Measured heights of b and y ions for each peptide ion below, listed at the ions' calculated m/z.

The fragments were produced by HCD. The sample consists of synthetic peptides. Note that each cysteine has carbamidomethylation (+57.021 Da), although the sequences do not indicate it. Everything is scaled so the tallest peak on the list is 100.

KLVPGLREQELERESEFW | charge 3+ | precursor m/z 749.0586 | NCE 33
952.961; 100% [y15^2] / 341.255; 45% [b3] / 1002.495; 32% [y16^2] / 205.097; 24% [y1] / 242.186; 21% [b2] /
1059.037; 16% [y17^2] / 352.166; 13% [y2] / 853.384; 5% [y6] / 904.434; 3% [y14^2] / 947.505; 3% [b16^2]

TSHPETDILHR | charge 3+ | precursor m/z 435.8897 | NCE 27
490.762; 100% [y8^2] / 425.262; 95% [y3] / 312.178; 68% [y2] / 768.316; 56% [b7] / 326.146; 32% [b3] /
175.119; 28% [y1] / 754.421; 27% [y6] / 538.346; 24% [y4] / 213.135; 20% [y3^2] / 881.400; 18% [b8] /
559.291; 15% [y9^2] / 269.677; 14% [y4^2] / 883.463; 14% [y7] / 980.516; 12% [y8] / 653.373; 11% [y5] /
156.593; 10% [y2^2] / 552.241; 8% [b5] / 189.087; 6% [b2] / 384.662; 6% [b7^2] / 602.807; 4% [y10^2] /
327.148; 3% [b6^2] / 377.714; 3% [y6^2] / 442.235; 2% [y7^2]

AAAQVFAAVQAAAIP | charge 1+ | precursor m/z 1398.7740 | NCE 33
730.388; 100% [b8] / 659.351; 87% [b7] / 588.314; 59% [b6] / 829.457; 53% [b9] / 441.246; 47% [b5] /
342.177; 35% [b4] / 1028.552; 35% [b11] / 957.515; 18% [b10] / 1099.589; 17% [b12] / 214.119; 11% [b3] /
143.081; 5% [b2]

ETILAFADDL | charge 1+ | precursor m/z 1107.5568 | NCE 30
344.182; 100% [b3] / 528.303; 54% [b5] / 457.266; 52% [b4] / 231.098; 34% [b2] / 580.261; 30% [y5] /
362.156; 20% [y3] / 675.371; 20% [b6] / 247.129; 15% [y2] / 433.193; 11% [y4] / 651.298; 10% [y6] /
132.102; 8% [y1] / 764.383; 6% [y7]

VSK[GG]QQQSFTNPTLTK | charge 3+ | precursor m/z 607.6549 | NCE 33
559.345; 100% [y5] / 774.436; 93% [y7] / 1008.536; 80% [y9] / 921.504; 56% [y8] / 673.388; 49% [y6] /
248.160; 29% [y2] / 361.245; 27% [y3] / 147.113; 21% [y1] / 187.108; 19% [b2] / 1136.595; 15% [y10] /
557.304; 13% [b4] / 343.185; 10% [b5^2] / 685.363; 10% [b5] / 1264.653; 10% [y11] / 280.176; 8% [y5^2] /
429.246; 8% [b3]

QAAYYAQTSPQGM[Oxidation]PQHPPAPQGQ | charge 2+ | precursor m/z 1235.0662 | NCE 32
694.352; 100% [y7] / 1485.690; 41% [y14] / 1056.522; 37% [y10] / 429.209; 31% [y4] / 271.140; 25% [b3] /
136.074; 21% [Imm-Y] / 200.103; 15% [b2] / 434.203; 15% [b4] / 1572.722; 13% [y15] / 831.411; 12% [y8] /
597.267; 10% [b5] / 1673.770; 10% [y16] / 668.304; 9% [b6] / 1260.579; 8% [y12] / 796.362; 6% [b7] /
1872.833; 6% [b17] / 1801.829; 5% [y17] / 743.349; 4% [y14^2] / 1203.557; 4% [y11]

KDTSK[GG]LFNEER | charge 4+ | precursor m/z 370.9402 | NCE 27
547.247; 100% [y4] / 304.162; 83% [y2] / 433.204; 70% [y3] / 175.119; 49% [y1] / 674.347; 37% [b5] /
337.677; 24% [b5^2] / 694.315; 23% [y5] / 394.219; 19% [b6^2] / 244.129; 18% [b2] / 345.177; 17% [b3] /
432.209; 16% [b4] / 787.431; 12% [b6]

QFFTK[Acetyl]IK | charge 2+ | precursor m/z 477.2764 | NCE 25
678.419; 100% [y5] / 531.350; 96% [y4] / 339.713; 53% [y5^2] / 430.302; 51% [y3] / 260.197; 28% [y2] /
147.113; 25% [y1] / 276.134; 13% [b2] / 825.487; 12% [y6] / 423.203; 4% [b3] / 413.247; 3% [y6^2] /
524.250; 3% [b4] / 807.440; 2% [b6] / 266.179; 1% [y4^2]

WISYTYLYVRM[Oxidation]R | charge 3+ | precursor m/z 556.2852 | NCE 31
684.342; 100% [y10^2] / 740.884; 31% [y11^2] / 640.826; 12% [y9^2] / 559.295; 8% [y8^2] / 300.171; 5% [b2] /
175.119; 4% [y1] / 508.771; 4% [y7^2] / 740.387; 1% [y5]